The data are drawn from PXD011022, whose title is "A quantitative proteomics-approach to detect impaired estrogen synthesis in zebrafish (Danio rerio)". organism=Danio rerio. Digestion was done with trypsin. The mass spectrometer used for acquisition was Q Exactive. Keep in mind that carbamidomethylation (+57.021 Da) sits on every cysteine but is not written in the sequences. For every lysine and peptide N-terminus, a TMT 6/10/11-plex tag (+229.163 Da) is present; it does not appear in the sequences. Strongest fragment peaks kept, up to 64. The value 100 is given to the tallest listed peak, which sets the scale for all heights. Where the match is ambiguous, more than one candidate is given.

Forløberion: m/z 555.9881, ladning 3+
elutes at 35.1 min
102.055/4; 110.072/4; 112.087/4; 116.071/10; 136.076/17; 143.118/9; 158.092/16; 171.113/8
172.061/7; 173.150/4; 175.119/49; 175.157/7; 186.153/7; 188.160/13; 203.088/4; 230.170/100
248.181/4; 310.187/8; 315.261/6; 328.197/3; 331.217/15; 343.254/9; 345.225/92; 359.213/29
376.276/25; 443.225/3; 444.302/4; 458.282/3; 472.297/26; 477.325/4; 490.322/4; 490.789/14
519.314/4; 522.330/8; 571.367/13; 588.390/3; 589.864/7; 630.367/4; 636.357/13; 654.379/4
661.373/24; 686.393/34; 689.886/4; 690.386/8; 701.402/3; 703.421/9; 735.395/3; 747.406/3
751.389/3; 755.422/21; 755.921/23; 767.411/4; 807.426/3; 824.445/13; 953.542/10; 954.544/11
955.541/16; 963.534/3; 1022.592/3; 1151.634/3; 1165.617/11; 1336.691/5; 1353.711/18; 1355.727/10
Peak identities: y1 at 175.119 | y3 at 345.225 | y6++ at 490.789 | y9++ at 654.379 | b1 at 359.213 | b2 at 472.297 | b3 at 571.367 | b4 at 686.393 | b5++ at 522.330 | b7++ at 661.373 | b8++ at 689.886 | y1-NH3 at 158.092 | y3-NH3 at 328.197 | y4-NH3 at 443.225 | a1 at 331.217 | a2 at 444.302 | int(GL-CO) at 143.118 | int(GL) at 171.113 | int(DKY) at 636.357 | E immonium at 102.055 | R-NH3 immonium at 112.087 | Y immonium at 136.076 | whole tag at 230.170
Peptide: ELVDKYDGLR (confidence 99%)
Modifications: only the fixed ones; Elemental formula: C69[13C]8H126N16[15N]2O22; Matched intensity: 60%; Protein: Apolipoprotein A-II (apoa2, B3DFP9); Protein positions: 28-37; Taxon: Danio rerio; Neutral mass: 1664.942 Da; Order not shown by the fragments: Y6-D7